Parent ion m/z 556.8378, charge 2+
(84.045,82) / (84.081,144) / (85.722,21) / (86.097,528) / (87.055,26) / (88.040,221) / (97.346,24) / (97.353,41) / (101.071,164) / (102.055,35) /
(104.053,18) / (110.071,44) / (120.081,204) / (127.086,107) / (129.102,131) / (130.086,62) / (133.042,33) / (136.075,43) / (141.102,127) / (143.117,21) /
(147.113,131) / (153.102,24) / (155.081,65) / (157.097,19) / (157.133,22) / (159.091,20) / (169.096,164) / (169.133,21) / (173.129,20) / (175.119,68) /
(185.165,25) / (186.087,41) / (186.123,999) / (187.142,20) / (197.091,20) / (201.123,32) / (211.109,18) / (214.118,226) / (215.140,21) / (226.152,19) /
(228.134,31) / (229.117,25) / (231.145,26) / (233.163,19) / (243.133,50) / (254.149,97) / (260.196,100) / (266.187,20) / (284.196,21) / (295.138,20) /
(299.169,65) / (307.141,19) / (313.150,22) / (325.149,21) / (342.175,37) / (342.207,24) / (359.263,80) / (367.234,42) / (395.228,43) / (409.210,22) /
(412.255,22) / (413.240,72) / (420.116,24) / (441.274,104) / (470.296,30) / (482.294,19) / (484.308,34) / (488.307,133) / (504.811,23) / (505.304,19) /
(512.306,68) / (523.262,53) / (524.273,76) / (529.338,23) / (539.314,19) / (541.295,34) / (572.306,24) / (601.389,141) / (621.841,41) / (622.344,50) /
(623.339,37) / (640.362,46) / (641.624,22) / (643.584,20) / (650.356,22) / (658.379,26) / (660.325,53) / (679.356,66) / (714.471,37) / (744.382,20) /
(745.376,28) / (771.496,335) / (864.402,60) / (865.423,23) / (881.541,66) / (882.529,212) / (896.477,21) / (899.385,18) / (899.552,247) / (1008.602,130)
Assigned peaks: 84.05 imm. E-H2O, 84.08 imm. K-NH3, 86.10 imm. L/I, 87.06 a(1), 101.07 imm. Q, 102.06 imm. E, 129.10 y(1)-H2O, 130.09 y(1)-NH3, 147.11 y(1), 186.09 internal-QG, 186.12 a(2), 197.09 b(2)-NH3, 201.12 internal-EV-CO, 211.11 internal-EV-H2O, 214.12 b(2), 215.14 internal-IE-CO, 228.13 internal-VQ, 229.12 internal-EV, 243.13 internal-IE, 260.20 y(2), 284.20 internal-GII, 299.17 internal-QGI, 325.15 b(3)-NH3, 342.18 b(3), 359.26 y(3), 412.26 internal-QGII, 413.24 internal-GIIE, 441.27 y(8)-H2O²⁺, 470.30 y(4)-H2O, 488.31 y(4), 601.39 y(5), 714.47 y(6), 771.50 y(7), 881.54 y(8)-H2O, 882.53 y(8)-NH3, 899.55 y(8)
What it could be: {"NVQGIIEVLK": 0.99}
Precursor error: +0.8 ppm; Backbone bonds with an ion: 8 of 9; Order not shown by the fragments: N1-V2

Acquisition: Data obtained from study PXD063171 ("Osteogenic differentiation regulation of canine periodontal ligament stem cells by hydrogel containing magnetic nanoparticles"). The origin of the sample is Canis lupus lupus. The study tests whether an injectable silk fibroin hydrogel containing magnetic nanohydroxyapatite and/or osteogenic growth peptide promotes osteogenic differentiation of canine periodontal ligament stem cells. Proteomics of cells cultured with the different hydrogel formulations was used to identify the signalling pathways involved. Enzyme used for proteolysis: trypsin. MS used: Q Exactive.